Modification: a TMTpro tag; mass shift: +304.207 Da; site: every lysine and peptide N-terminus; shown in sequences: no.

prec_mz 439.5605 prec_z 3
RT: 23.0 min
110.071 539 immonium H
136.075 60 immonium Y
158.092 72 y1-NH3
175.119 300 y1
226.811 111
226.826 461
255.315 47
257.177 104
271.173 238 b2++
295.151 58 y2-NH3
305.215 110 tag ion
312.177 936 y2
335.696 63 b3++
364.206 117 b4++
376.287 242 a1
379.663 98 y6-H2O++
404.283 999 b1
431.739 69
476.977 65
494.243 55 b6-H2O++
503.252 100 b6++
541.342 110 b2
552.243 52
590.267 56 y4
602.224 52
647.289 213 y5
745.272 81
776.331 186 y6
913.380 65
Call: VHQ(deam)GYDHR
P(correct): 99%
Chemical formula: C51[13C]7H86N16[15N]2O17; Share of listed intensity explained: 80%; Bond coverage: 6 of 7; Order not fixed by the main ion series: Y5-D6

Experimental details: The peptides result from digestion with trypsin. The peptides were measured on Orbitrap Fusion Lumos.